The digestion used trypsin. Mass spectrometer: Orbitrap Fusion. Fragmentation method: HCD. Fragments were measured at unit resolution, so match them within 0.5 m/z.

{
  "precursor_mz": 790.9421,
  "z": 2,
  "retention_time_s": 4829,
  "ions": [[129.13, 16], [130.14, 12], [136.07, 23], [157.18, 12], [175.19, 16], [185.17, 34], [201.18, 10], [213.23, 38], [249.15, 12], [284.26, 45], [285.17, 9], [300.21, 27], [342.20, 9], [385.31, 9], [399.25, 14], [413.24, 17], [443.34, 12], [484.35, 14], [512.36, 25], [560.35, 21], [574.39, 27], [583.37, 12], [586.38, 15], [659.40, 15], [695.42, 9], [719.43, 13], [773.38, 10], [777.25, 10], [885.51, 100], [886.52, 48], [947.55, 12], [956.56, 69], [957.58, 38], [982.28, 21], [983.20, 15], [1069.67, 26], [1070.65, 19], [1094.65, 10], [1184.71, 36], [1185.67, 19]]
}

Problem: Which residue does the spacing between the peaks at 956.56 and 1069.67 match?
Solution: The match is leucine or isoleucine (L/I): gap 113.11, residue mass 113.08.

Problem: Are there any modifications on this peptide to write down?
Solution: None.

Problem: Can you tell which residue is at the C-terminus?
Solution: R (arginine).

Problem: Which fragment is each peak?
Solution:
- 175.19: y1+ +R
- 574.39: y4+ +YHV
- 885.51: y7+ +PVD
- 443.34: y7++
- 956.56: y8+ +A
- 1069.67: y9+ +I
- 1184.71: y10+ +D
- 213.23: b2+ +LV
- 284.26: b3+ +A
- 512.36: b5+ +ID
- 157.18: y1-H2O+
- 185.17: a2+
- 484.35: a5+
- 136.07: immonium Y
- 886.52: y7+ 13C
- 957.58: y8+ 13C
- 1070.65: y9+ 13C
- 1185.67: y10+ 13C

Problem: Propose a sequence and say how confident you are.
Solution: LVAIDIAPVDYHVR 99%

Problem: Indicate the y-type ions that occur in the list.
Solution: y1, y4, y7, y8, y9 and y10.